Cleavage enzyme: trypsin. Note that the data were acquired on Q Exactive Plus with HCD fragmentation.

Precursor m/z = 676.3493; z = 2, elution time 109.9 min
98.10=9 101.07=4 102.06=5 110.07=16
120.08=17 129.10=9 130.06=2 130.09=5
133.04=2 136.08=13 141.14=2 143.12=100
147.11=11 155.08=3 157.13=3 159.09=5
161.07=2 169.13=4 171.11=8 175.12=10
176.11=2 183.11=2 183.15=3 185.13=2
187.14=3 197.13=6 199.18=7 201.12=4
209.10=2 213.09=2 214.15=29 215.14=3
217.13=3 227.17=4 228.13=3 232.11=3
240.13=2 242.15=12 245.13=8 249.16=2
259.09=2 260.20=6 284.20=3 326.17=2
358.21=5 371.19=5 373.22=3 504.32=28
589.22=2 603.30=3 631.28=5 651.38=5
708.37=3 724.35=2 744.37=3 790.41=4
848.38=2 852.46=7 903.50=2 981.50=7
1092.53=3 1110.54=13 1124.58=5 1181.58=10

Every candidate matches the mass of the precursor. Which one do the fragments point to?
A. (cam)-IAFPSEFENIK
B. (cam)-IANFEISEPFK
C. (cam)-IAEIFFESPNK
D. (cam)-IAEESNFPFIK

(cam)-IAEESNFPFIK, option D. Matching the b and y ions to the spectrum gives 6 for A, 5 for B, 8 for C and 12 for D.

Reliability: probable, 85%
Peak identities:
ion	m/z
imm(E)	102.06
imm(F)	120.08
y1-H2O	129.10
y1-NH3	130.09
a1	143.12
y1	147.11
b1	171.11
a2	214.15
FP-CO internal	217.13
b2	242.15
FP internal	245.13
EE internal	259.09
y2	260.20
PFI internal	358.21
b3	371.19
y4	504.32
y5	651.38
b7	848.38
y7	852.46
y8	981.50
y9-H2O	1092.53
y9	1110.54
y10	1181.58